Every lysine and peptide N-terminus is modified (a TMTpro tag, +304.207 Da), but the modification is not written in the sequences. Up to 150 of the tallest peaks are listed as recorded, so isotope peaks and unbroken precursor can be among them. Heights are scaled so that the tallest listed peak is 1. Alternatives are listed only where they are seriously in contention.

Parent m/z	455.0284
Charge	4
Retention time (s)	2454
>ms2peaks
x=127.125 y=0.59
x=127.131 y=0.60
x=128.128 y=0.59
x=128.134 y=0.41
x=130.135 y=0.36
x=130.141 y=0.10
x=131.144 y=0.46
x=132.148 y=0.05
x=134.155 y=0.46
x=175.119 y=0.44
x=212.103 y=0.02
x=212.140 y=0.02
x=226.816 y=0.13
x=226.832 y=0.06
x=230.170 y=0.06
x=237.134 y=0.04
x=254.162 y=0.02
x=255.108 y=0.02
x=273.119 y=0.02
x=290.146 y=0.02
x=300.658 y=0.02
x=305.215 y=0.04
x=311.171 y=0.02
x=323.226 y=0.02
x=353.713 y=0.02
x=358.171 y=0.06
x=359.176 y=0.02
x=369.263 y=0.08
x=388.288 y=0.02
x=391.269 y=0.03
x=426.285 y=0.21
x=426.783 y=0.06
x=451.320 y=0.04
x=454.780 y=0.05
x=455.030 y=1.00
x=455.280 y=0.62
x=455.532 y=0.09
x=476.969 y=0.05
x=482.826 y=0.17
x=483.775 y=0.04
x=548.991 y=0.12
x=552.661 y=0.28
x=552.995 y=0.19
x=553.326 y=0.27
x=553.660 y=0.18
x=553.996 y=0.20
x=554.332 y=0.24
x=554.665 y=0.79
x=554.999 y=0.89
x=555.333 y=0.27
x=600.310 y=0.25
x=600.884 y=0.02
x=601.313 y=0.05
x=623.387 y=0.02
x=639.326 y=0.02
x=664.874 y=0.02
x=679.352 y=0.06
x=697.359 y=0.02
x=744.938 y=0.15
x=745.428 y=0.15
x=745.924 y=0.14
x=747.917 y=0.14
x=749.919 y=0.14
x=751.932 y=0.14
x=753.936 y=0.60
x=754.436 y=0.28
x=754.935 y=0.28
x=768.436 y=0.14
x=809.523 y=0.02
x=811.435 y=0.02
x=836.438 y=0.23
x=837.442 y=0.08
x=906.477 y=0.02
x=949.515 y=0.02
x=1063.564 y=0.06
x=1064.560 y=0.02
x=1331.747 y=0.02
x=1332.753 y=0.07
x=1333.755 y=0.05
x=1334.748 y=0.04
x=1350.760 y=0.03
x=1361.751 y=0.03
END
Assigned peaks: 455.030 (precursor++++), 455.280 (precursor++++ iso1), 127.131 (tag reporter), 127.125 (tag reporter), 128.128 (tag reporter), 134.155 (tag reporter), 131.144 (tag reporter), 175.119 (y1), 128.134 (tag reporter), 130.135 (tag reporter), 600.310 (y5), 836.438 (y7-NH3), 426.285 (b2++), 482.826 (b3++), 130.141 (tag reporter), 455.532 (precursor++++ iso2), 369.263 (b1++), 837.442 (y7-NH3 iso1), 1063.564 (y9-NH3), 679.352 (int PRPNVD), 426.783 (b2++ iso1), 601.313 (y5 iso1), 476.969 (b7+++), 132.148 (tag reporter), 305.215 (cleaved tag), 483.775 (y8++), 300.658 (y5++), 273.119 (y2-NH3), 949.515 (y8-NH3), 311.171 (int PNV), 290.146 (y2), 600.884 (b5-NH3++), 1064.560 (y9-NH3 iso1)
What it could be: {"KNLPRPNVDR": "high, 99%"}
Mods: only the fixed ones
Elemental formula: C67[13C]14H139N21[15N]4O21
Monoisotopic mass: 1816.0928 Da
Error: -4.6 ppm
Residues whose order the peaks leave open: P4-R5, P6-N7

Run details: Proteins were subjected to digestion with trypsin. Instrument for these spectra: Orbitrap Fusion Lumos.